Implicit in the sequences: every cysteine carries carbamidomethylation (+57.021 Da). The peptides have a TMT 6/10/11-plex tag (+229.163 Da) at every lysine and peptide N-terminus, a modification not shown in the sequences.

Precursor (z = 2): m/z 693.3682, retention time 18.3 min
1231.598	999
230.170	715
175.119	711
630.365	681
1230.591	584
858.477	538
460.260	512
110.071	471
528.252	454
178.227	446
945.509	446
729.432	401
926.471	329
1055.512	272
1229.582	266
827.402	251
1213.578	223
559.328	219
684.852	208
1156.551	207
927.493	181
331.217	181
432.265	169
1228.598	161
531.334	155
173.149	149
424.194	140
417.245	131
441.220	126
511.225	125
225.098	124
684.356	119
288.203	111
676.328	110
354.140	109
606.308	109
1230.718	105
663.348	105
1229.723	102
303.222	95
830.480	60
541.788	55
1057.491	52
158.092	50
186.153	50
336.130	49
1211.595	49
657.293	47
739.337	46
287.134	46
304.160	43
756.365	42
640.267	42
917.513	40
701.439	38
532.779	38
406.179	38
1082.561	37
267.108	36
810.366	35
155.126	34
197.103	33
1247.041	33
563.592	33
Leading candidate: TEVAVESHER
Assignment confidence: 99%
Other candidates: none in contention
Calculated mass: 1384.7149 Da
Precursor mass error: +5.0 ppm
Intensity explained: 68%
Backbone bonds with an ion: 9 of 9
From protein: tRNA-dihydrouridine(47) synthase [NAD(P)(+)]-like (Dus3l, Q3KRC5)
Order not fixed by the main ion series: none
Annotated peaks: 110.071 = immonium H, 158.092 = y_1-NH3, 175.119 = y_1, 197.103 = SH-CO internal, 225.098 = SH internal, 230.170 = tag ion, 267.108 = HE internal, 287.134 = y_2-NH3, 303.222 = a_1, 304.160 = y_2, 331.217 = b_1, 336.130 = ESH-H2O internal, 354.140 = ESH internal, 424.194 = y_3-NH3, 432.265 = a_2, 441.220 = y_3, 460.260 = b_2, 511.225 = y_4-NH3, 528.252 = y_4, 531.334 = a_3, 532.779 = b_8-H2O^2, 541.788 = b_8^2, 559.328 = b_3, 606.308 = b_9^2, 630.365 = b_4, 640.267 = y_5-NH3, 657.293 = y_5, 684.356 = p-H2O^2, 684.852 = p-NH3^2, 701.439 = a_5, 729.432 = b_5, 739.337 = y_6-NH3, 756.365 = y_6, 810.366 = y_7-NH3, 827.402 = y_7, 830.480 = a_6, 858.477 = b_6, 917.513 = a_7, 926.471 = y_8, 927.493 = b_7-H2O, 945.509 = b_7, 1055.512 = y_9, 1082.561 = b_8

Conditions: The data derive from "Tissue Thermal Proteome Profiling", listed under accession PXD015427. The sample was sourced from Rattus norvegicus. The proteins underwent trypsin digestion. The instrument was Q Exactive, and the fragmentation method was HCD.